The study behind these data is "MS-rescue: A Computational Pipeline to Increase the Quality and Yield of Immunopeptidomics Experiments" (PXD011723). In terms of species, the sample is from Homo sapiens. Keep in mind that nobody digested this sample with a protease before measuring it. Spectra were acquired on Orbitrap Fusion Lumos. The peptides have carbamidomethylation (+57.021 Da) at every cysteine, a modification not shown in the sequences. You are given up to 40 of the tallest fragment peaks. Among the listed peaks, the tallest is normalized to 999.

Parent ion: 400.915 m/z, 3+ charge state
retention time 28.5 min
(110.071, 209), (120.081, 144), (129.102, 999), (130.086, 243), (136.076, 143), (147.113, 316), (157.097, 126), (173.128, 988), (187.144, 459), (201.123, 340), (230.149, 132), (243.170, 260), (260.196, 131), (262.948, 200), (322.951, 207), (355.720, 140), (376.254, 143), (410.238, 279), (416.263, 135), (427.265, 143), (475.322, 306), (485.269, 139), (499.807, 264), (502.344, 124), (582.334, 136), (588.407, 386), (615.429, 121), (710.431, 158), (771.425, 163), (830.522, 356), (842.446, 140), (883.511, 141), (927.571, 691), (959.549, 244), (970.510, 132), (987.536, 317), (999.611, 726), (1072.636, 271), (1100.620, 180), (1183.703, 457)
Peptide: KLNEQSKLLK [0.99]
Modifications: none | Formula: C53H97N15O16 | Monoisotopic mass: 1199.7238 Da | Share of listed intensity explained: 31% | Bonds covered: 7 of 9 | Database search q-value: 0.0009 | Measured neutral mass: 1199.723 Da
Peak assignments: 129.102 is y1-H2O+, 187.144 is y3++, 588.407 is y5+, 147.113 is y1+, 1072.636 is y9+, 243.170 is y2-NH3+, 959.549 is y8+, 130.086 is y1-NH3+, 485.269 is b4+, 260.196 is y2+